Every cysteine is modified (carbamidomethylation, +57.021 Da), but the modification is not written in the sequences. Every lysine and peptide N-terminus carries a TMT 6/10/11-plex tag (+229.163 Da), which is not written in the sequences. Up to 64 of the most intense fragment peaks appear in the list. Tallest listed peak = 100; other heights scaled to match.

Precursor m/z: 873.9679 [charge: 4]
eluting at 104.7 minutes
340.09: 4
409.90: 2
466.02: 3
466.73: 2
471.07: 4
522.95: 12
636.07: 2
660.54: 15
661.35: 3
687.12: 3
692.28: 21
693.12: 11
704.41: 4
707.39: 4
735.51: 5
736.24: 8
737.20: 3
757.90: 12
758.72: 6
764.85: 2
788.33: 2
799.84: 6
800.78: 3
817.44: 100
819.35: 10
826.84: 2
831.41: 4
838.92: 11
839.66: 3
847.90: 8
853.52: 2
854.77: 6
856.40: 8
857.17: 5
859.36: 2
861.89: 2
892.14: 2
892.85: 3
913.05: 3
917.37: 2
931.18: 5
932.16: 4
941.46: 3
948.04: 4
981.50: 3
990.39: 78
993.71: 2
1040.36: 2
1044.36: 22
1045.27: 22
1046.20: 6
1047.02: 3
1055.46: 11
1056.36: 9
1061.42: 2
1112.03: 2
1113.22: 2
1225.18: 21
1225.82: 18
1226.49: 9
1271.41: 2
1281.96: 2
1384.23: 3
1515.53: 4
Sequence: ETLNMLLPEIMPGLIQGYDNSESSVRK
Confidence in the match: secure
Elemental formula: C147[13C]8H256N36[15N]2O48S2
Monoisotopic mass: 3491.8410 Da
Error: +0.4 ppm
Share of listed intensity explained: 53%
Bonds covered: 8 of 26
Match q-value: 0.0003
Protein: CLIP-associating protein 2 (Clasp2, Q8BRT1)
Precursor neutral mass: 3491.842 Da
Explained peaks: y10++ 707.39 | y13++ +IQG 856.40 | y14++ +L 913.05 | y15++ +G 941.46 | y16++ +P 990.39 | y16+++ 660.54 | y17++ +M 1055.46 | y20++ +PEI 1225.18 | y20+++ 817.44 | b7 1044.36 | b7++ 522.95 | b11++ 757.90 | b15++ 948.04

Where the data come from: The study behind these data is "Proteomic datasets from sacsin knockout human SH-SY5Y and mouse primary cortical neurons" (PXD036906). Sample: Mus musculus. Enzymatic digestion was performed using trypsin. Dissociation method: CID. The fragment scans are low resolution (about ±0.5 m/z).